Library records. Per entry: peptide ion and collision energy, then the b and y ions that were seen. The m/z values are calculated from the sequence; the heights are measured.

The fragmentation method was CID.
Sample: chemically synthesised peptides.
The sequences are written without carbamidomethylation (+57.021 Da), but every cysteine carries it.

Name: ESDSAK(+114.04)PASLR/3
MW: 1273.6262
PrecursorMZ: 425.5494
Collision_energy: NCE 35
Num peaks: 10
272.166 100 y5^2
366.662 15 b6^2
375.235 9 y3
393.235 9 y6^2
446.272 10 y4
472.270 18 y8^2
490.178 4 b5
529.783 3 y9^2
543.325 86 y5
732.316 5 b6

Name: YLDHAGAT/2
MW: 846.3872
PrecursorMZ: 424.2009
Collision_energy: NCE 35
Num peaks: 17
120.066 2 y1
191.103 4 y2
248.124 5 y3
277.155 29 b2
300.642 14 b5^2
319.161 3 y4
329.153 5 b6^2
342.669 3 y7^2
364.672 25 b7^2
392.182 10 b3
456.220 3 y5
529.241 5 b4
571.247 100 y6
600.278 8 b5
657.299 12 b6
684.331 14 y7
728.336 89 b7

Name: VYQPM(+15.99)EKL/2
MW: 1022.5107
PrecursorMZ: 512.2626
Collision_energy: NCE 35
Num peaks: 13
260.197 2 y2
263.139 31 b2
381.197 9 y6^2
389.239 2 y3
391.198 35 b3
446.715 9 b7^2
462.728 10 y7^2
633.328 100 y5
635.286 2 b5
761.386 50 y6
764.328 5 b6
892.423 3 b7
924.450 3 y7

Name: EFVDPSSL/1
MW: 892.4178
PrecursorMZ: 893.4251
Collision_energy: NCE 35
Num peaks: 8
306.166 2 y3
403.219 100 y4
491.214 5 b4
518.246 49 y5
588.266 5 b5
617.314 15 y6
675.298 15 b6
762.330 78 b7

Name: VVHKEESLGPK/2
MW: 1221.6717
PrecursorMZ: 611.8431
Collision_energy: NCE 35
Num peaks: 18
244.166 3 y2
301.187 3 y3
336.203 12 b3
444.245 2 y8^2
464.298 5 b4
501.303 5 y5
512.775 100 y9^2
538.790 17 b10^2
562.309 11 y10^2
593.341 12 b5
630.346 9 y6
722.383 3 b6
759.388 24 y7
887.483 21 y8
922.499 3 b8
979.521 1 b9
1024.542 5 y9
1076.573 3 b10

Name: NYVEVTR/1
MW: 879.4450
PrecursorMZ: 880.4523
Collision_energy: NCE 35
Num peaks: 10
276.167 5 y2
278.114 25 b2
375.235 85 y3
377.182 92 b3
504.278 14 y4
506.225 100 b4
603.346 18 y5
605.293 34 b5
706.341 16 b6
766.409 38 y6

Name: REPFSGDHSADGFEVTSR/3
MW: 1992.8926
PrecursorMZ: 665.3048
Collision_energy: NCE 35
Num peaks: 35
262.151 2 y2
286.151 6 b2
363.199 7 y3
383.204 1 b3
455.717 2 y8^2
462.267 22 y4
463.709 39 b8^2
491.235 1 y9^2
507.225 56 b9^2
530.272 6 b4
534.751 14 y10^2
542.744 12 b10^2
591.310 58 y5
600.257 46 b11^2
603.281 100 y11^2
617.304 5 b5
628.768 30 b12^2
674.326 4 b6
689.305 2 y13^2
702.302 7 b13^2
732.821 3 y14^2
738.378 11 y6
766.824 27 b14^2
789.353 57 b7
795.400 60 y7
806.355 2 y15^2
816.358 10 b15^2
854.882 12 y16^2
866.882 3 b16^2
910.427 45 y8
919.403 4 y17^2
926.411 6 b8
981.464 42 y9
1068.496 33 y10
1084.481 1 b10

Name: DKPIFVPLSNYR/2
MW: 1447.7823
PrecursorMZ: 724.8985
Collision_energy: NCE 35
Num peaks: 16
244.129 3 b2
452.225 1 y3
454.266 3 b4
539.257 3 y4
601.334 6 b5
603.338 55 y10^2
652.341 2 y5
667.385 39 y11^2
700.403 28 b6
749.394 100 y6
848.462 34 y7
910.540 1 b8
995.531 46 y8
997.572 2 b9
1108.615 6 y9
1205.668 56 y10

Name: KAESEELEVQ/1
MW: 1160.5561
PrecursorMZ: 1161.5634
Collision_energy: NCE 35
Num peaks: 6
545.257 3 b5
674.299 5 b6
787.383 12 b7
916.426 36 b8
1015.494 100 b9
1033.468 2 y9

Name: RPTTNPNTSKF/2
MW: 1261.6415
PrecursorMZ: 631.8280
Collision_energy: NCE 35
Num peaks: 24
254.161 7 b2
294.181 16 y2
355.209 2 b3
381.213 10 y3
391.201 1 b7^2
441.725 15 b8^2
454.727 3 y8^2
456.257 8 b4
482.261 5 y4
485.241 3 b9^2
549.289 27 b10^2
553.777 2 y10^2
570.299 62 b5
596.304 2 y5
667.352 2 b6
693.357 20 y6
781.395 34 b7
807.400 3 y7
882.443 59 b8
908.447 1 y8
969.475 100 b9
1009.495 3 y9
1097.570 5 b10
1106.548 7 y10

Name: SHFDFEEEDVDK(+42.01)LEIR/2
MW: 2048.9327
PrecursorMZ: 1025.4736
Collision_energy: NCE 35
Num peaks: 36
288.203 6 y2
372.167 24 b3
417.246 19 y3
487.194 35 b4
511.199 1 b8^2
530.330 24 y4
568.712 2 b9^2
579.804 2 y9^2
618.246 1 b10^2
634.262 24 b5
675.760 3 b11^2
700.435 100 y5
763.305 49 b6
782.380 3 y12^2
815.462 84 y6
839.894 2 y13^2
881.876 2 b14^2
892.347 50 b7
913.428 15 y14^2
914.531 71 y7
938.418 8 b15^2
981.958 24 y15^2
1029.557 8 y8
1136.417 51 b9
1158.600 71 y9
1235.485 54 b10
1287.643 92 y10
1350.512 55 b11
1416.685 68 y11
1520.618 29 b12
1563.754 50 y12
1633.702 31 b13
1678.781 59 y13
1762.744 23 b14
1825.849 84 y14
1875.828 17 b15

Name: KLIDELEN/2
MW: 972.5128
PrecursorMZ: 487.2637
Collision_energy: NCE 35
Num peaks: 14
242.186 5 b2
262.103 9 y2
355.270 29 b3
356.716 3 b6^2
375.187 15 y3
421.237 10 b7^2
470.297 15 b4
504.230 6 y4
599.340 22 b5
619.257 27 y5
712.424 29 b6
732.341 5 y6
841.467 100 b7
845.425 3 y7

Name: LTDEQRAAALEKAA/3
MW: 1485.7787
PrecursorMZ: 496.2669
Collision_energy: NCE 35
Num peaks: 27
215.139 11 b2
266.160 1 y5^2
289.187 2 y3
330.166 2 b3
337.198 1 y7^2
372.188 4 b6^2
407.706 6 b7^2
418.230 14 y4
443.225 12 b8^2
450.767 6 y9^2
459.209 7 b4
478.743 20 b9^2
514.796 9 y10^2
531.314 14 y5
535.285 5 b10^2
579.317 11 y11^2
587.267 2 b5
599.807 4 b11^2
602.351 23 y6
636.831 100 y12^2
663.854 3 b12^2
673.388 6 y7
687.355 59 y13^2
699.373 18 b13^2
743.368 1 b6
744.425 3 y8
956.480 2 b9

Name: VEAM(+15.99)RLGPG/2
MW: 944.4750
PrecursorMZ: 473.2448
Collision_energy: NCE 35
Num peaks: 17
173.092 17 y2
229.118 38 b2
230.114 17 y3
300.155 5 b3
343.198 3 y4
359.189 24 y7^2
387.202 2 b7^2
423.711 9 y8^2
435.729 4 b8^2
447.191 5 b4
499.299 10 y5
603.292 6 b5
646.334 12 y6
716.376 24 b6
717.371 100 y7
773.397 27 b7
846.414 4 y8